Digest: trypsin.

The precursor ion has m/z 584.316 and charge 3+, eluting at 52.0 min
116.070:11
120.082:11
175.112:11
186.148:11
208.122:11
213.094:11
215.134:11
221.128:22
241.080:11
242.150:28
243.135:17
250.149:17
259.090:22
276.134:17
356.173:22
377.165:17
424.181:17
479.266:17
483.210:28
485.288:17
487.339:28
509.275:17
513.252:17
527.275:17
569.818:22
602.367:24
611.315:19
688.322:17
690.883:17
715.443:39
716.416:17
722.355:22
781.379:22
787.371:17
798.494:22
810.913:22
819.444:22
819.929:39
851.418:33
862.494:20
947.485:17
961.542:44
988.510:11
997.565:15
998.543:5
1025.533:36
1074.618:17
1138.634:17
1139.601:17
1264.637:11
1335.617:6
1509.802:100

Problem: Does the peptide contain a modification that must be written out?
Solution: Yes, it is modified: oxidation on M8.

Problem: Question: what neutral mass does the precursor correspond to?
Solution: The value is 1749.926 Da, the product of (m/z − 1.00728) and 3.

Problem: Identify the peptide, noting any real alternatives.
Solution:
#1 IQEEILYM[Oxidation]LDALRK | very high

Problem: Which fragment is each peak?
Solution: 242.15: b2 | 483.21: b4-NH3 | 487.34: y4 | 569.82: y9 2+ | 602.37: y5 | 690.88: y11 2+ | 715.44: y6 | 810.91: y13-NH3 2+ | 819.44: y13 2+ | 862.49: y7 | 1025.53: y8 | 1138.63: y9 | 1264.64: b10 | 1509.80: y12

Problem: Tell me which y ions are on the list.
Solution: y4, y5, y6, y7, y8, y9, y11, y12 and y13.

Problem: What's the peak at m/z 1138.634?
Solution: The peak at m/z 1138.634 comes from y9, that is, the last 9 residues (LYMLDALRK), charge 1+.